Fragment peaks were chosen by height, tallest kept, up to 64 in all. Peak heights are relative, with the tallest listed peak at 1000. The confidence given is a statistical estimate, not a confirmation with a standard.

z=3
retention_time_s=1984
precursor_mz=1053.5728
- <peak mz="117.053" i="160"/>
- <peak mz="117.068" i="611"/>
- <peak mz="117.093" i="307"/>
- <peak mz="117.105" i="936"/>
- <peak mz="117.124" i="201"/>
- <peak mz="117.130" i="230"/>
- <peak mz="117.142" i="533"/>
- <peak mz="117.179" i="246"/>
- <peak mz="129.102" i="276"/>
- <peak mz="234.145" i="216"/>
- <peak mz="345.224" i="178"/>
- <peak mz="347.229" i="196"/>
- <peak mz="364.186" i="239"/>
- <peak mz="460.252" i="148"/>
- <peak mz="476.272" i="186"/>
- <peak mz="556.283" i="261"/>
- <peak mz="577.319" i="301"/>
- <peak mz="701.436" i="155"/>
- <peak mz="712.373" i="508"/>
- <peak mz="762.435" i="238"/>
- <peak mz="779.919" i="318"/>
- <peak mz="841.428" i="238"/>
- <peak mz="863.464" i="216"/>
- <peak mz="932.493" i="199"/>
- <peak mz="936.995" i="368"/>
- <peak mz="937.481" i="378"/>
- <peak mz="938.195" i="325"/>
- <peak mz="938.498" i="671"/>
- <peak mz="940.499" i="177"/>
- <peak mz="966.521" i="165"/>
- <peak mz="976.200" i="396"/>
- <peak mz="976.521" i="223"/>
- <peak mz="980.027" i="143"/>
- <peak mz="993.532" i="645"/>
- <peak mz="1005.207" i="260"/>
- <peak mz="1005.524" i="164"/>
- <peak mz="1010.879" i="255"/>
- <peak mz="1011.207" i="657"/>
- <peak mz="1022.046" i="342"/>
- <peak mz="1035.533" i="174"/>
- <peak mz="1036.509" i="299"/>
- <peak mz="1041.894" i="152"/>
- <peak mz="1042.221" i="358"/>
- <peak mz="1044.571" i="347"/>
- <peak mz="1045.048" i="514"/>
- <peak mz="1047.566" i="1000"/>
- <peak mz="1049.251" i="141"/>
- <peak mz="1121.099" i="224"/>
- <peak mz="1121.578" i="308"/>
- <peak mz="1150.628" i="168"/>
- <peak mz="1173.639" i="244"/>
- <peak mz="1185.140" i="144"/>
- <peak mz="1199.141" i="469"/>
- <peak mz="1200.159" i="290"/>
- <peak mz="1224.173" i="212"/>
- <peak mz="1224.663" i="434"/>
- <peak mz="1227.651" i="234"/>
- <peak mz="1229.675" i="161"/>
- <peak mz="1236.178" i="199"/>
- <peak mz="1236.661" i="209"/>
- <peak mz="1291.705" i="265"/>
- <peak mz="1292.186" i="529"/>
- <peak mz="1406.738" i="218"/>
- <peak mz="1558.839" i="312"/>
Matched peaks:
234.145: y2+
347.229: y3+
476.272: y4+
577.319: y5+
762.435: y7+
1173.639: y12+
1224.173: y23++
712.373: b7+
841.428: b8+
556.283: b10++
863.464: b16++
936.995: b17++
993.532: b18++
1022.046: b19++
1121.099: b21++
1199.141: b23++
1227.651: b24++
1291.705: b25++
1406.738: b27++
129.102: y1-H2O+
1150.628: y22-H2O++
1047.566: p-H2O+++
Sequences that fit:
- ARAGLQDENRPIGSFLFLGPTGVGKTELSK 90%
Monoisotopic mass: 3157.6884 Da | Mass error: +2.6 ppm | Share of listed intensity explained: 35% | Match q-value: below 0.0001 | Protein's organism: Akkermansia muciniphila | Observed mass: 3157.697 Da | Order taken from the database: A1-D7, N9-R10, P11-L16, P20-T21, G22-V23, S29-K30

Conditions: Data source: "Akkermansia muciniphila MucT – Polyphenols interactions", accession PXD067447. Source species: Akkermansia muciniphila ATCC BAA-835. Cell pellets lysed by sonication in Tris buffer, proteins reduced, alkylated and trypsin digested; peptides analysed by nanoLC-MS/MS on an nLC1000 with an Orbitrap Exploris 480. Sample conditions: strain: MucT (ATCC BAA-835); material: cells; medium: basal medium; treatment: vehicle control; time: 21 h. Proteins were digested with trypsin. Instrument used: Orbitrap Exploris 480. Fragmentation used: HCD.